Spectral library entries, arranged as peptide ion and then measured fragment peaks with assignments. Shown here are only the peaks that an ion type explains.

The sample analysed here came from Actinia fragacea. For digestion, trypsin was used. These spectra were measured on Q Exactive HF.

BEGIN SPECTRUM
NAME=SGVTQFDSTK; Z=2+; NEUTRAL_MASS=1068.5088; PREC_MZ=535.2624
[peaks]
101.07; 5 = imm. Q / 117.07; 8 = a2 / 120.08; 7 = imm. F / 129.10; 26 = y1-H2O
130.09; 7 = y1-NH3 / 145.06; 16 = b2 / 147.11; 22 = y1 / 157.10; 4 = int(GV)
171.08; 3 = int(ST-H2O) / 173.13; 7 = int(VT-CO) / 189.09; 6 = int(ST) / 201.12; 15 = int(VT)
216.13; 6 = a3 / 226.12; 4 = b3-H2O / 230.11; 20 = int(TQ) / 244.13; 22 = b3
248.16; 8 = y2 / 258.14; 5 = int(GVT) / 327.17; 6 = b4-H2O / 335.19; 25 = y3
345.18; 5 = b4 / 405.19; 3 = y7-NH3++ / 413.70; 6 = y7++ / 450.22; 21 = y4
454.23; 4 = y8-H2O++ / 526.26; 4 = prec-H2O++ / 579.28; 3 = y5-H2O / 597.29; 57 = y5
707.33; 8 = y6-H2O / 708.32; 18 = y6-NH3 / 725.34; 28 = y6 / 808.38; 7 = y7-H2O
826.39; 100 = y7 / 925.46; 8 = y8 / 982.48; 5 = y9
END SPECTRUM
Confidence: 0.99

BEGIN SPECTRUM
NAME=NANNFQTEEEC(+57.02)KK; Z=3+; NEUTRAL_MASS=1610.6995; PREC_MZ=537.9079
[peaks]
101.07; 16 = imm. Q / 102.06; 21 = imm. E / 120.08; 68 = imm. F / 129.10; 47 = y1-H2O
130.09; 14 = y1-NH3 / 133.04; 11 = imm. C(cam) / 147.11; 27 = y1 / 158.09; 100 = a2
169.06; 14 = b2-NH3 / 186.09; 56 = b2 / 229.09; 32 = int(NN) / 275.21; 12 = y2
276.13; 11 = int(FQ) / 283.10; 12 = b3-NH3 / 289.13; 24 = int(C(+57.02)K) / 300.13; 12 = b3
376.16; 16 = int(NNF) / 414.17; 10 = b4 / 435.24; 26 = y3 / 462.21; 14 = y7++
517.23; 14 = y8-H2O++ / 517.73; 26 = y8-NH3++ / 564.28; 23 = y4 / 599.77; 20 = y9++
656.79; 11 = y10++ / 657.30; 12 = y10++ isotope / 675.32; 12 = y5-H2O / 693.32; 37 = y5
705.30; 12 = y11-NH3++ / 713.82; 12 = y11++ / 714.32; 13 = y11++ isotope / 804.35; 14 = y6-H2O
822.37; 38 = y6 / 905.40; 12 = y7-H2O / 923.41; 97 = y7 / 1033.46; 14 = y8-H2O
1034.45; 31 = y8-NH3 / 1051.47; 27 = y8 / 1198.54; 20 = y9
END SPECTRUM
Confidence: 0.99

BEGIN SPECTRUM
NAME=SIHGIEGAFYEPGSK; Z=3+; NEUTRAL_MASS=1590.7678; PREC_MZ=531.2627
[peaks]
102.05; 12 = imm. E / 110.07; 20 = imm. H / 120.08; 100 = imm. F / 129.10; 30 = y1-H2O
130.09; 11 = y1-NH3 / 136.08; 41 = imm. Y / 147.11; 18 = y1 / 173.13; 10 = a2
201.12; 8 = b2 / 234.14; 12 = y2 / 291.16; 10 = y3 / 293.11; 10 = int(YE)
338.18; 11 = b3 / 370.21; 6 = y4-H2O / 388.22; 82 = y4 / 395.20; 12 = b4
499.25; 16 = y5-H2O / 508.28; 6 = b5 / 517.26; 15 = y5 / 637.33; 10 = b6
680.32; 31 = y6 / 694.35; 23 = b7 / 737.39; 6 = a8 / 765.38; 21 = b8
827.39; 14 = y7
END SPECTRUM
Confidence: 0.99

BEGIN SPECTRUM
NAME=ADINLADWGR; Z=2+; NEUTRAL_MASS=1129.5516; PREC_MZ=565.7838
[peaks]
158.09; 10 = y1-NH3 / 159.08; 17 = a2 / 159.09; 14 = imm. W / 175.12; 25 = y1
187.07; 20 = b2 / 300.15; 19 = b3 / 343.16; 13 = int(DIN) / 418.22; 100 = y3
533.24; 51 = y4 / 604.28; 89 = y5 / 717.36; 63 = y6 / 814.38; 19 = y7-NH3
831.41; 90 = y7 / 944.49; 14 = y8
END SPECTRUM
Confidence: 0.99

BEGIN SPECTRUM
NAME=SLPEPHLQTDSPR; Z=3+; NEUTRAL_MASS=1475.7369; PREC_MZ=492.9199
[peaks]
101.07; 9 = imm. Q / 110.07; 48 = imm. H / 173.13; 100 = a2 / 175.12; 12 = y1
201.12; 18 = b2 / 341.19; 7 = y3-H2O / 348.20; 10 = int(PHL) / 359.20; 19 = y3
379.21; 40 = int(HLQ) / 426.21; 7 = y11+++ / 426.55; 9 = y11+++ isotope / 461.21; 9 = int(PEPH)
477.24; 25 = y8++ / 525.77; 51 = y9++ / 575.28; 16 = y5 / 581.29; 10 = y10-H2O++
638.82; 9 = y11++ / 703.33; 20 = y6 / 816.42; 35 = y7 / 1050.53; 14 = y9
END SPECTRUM
Confidence: 0.99